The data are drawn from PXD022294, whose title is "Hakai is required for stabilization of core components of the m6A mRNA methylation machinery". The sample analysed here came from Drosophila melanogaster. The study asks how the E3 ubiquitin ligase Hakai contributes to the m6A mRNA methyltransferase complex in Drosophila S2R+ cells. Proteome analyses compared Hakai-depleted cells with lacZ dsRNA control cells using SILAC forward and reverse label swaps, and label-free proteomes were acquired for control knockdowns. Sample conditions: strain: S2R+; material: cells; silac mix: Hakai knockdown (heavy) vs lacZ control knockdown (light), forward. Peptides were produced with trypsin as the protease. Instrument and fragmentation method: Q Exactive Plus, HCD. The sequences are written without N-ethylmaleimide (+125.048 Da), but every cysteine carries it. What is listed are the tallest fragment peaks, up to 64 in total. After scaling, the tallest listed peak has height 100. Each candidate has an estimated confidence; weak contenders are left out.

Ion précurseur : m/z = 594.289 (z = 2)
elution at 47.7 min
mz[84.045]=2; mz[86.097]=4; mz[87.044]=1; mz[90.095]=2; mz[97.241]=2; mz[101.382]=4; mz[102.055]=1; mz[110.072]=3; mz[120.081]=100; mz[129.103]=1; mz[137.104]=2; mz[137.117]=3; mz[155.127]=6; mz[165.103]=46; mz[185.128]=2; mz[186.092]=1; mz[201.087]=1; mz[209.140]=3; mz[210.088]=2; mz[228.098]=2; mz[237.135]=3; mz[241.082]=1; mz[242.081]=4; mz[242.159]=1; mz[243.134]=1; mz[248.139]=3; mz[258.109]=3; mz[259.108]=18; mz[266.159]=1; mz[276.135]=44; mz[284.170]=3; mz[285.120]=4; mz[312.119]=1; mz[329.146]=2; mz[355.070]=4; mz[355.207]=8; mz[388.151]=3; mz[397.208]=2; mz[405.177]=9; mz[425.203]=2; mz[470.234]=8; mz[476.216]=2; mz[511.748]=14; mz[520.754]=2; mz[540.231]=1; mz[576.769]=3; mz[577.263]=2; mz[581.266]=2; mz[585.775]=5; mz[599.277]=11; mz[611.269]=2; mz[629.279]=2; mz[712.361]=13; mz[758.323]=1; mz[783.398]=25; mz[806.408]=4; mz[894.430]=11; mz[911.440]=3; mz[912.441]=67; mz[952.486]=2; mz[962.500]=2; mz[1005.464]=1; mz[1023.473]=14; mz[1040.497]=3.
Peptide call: FQEALEDAEK[+8.0142] [0.99]
Mods: a heavy SILAC label on K10 | Calculated mass: 1186.5597 Da | Source protein: Stress-induced-phosphoprotein 1 (Stip1, Q9VPN5) | Protein's organism: Drosophila melanogaster | Observed mass: 1186.563 Da | Order not fixed by the main ion series: none
Marked peaks:
84.045,imm. E-H2O
86.097,imm. L/I
102.055,imm. E
120.081,imm. F
137.117,y1-H2O
155.127,y1
185.128,AL internal
201.087,EA internal
243.134,LE internal
248.139,a2
258.109,QE internal
259.108,b2-NH3
266.159,y2-H2O
276.135,b2
284.170,y2
329.146,QEA internal
355.207,y3
388.151,b3-NH3
405.177,b3
470.234,y4
476.216,b4
511.748,y9-H2O 2+
520.754,y9 2+
581.266,y5-H2O
585.775,p-NH3 2+
599.277,y5
712.361,y6
783.398,y7
894.430,y8-H2O
912.441,y8
1023.473,y9-NH3
1040.497,y9